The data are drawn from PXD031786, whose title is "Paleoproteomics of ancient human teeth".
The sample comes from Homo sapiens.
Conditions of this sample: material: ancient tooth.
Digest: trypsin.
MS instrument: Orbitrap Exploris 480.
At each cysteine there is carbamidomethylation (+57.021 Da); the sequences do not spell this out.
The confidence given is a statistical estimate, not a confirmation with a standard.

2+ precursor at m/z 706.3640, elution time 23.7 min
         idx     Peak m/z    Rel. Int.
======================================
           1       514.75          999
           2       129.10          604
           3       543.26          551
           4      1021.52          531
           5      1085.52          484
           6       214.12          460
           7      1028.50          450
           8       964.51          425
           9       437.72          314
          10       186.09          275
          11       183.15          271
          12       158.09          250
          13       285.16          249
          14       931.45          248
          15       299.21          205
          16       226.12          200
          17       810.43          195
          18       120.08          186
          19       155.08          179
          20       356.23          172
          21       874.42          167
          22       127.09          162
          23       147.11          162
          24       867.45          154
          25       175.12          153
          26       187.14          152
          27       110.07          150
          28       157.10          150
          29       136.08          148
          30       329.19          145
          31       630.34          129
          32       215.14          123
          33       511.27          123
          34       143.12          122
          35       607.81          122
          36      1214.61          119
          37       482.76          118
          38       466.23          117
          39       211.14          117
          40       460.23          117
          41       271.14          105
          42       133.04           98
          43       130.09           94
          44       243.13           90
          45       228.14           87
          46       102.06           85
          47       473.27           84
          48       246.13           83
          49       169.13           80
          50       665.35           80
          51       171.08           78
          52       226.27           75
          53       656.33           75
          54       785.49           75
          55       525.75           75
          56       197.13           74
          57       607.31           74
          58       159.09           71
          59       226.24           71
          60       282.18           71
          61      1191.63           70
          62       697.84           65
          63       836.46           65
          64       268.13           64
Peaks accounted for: 175.12 (y1 +R), 329.19 (y3 +GP), 460.23 (y4 +M), 630.34 (y6 +GL), 874.42 (y8 +PM(ox)), 437.72 (y8^2+), 931.45 (y9 +G), 466.23 (y9^2+), 1028.50 (y10 +P), 514.75 (y10^2+), 1085.52 (y11 +G), 543.26 (y11^2+), 157.10 (b2 +GV), 214.12 (b3 +G), 158.09 (y1-NH3), 810.43 (y8-CH4SO), 867.45 (y9-CH4SO), 964.51 (y10-CH4SO), 482.76 (y10-CH4SO^2+), 1021.52 (y11-CH4SO), 511.27 (y11-CH4SO^2+), 1191.63 (y13-CH4SO), 129.10 (a2), 697.84 (p-NH3^2+), 127.09 (int(GP-CO)), 155.08 (int(GP)), 228.14 (int(GLG))
Top candidate: GVGLGPGPM(ox)GLMGPR
Posterior probability: 0.99
Mass error: +1.6 ppm
Matched intensity: 63%
Bonds covered: 10 of 14
Species: Homo sapiens
Observed mass: 1410.713 Da
Order not shown by the fragments: G1-V2, P8-M9, G10-L11, G13-P14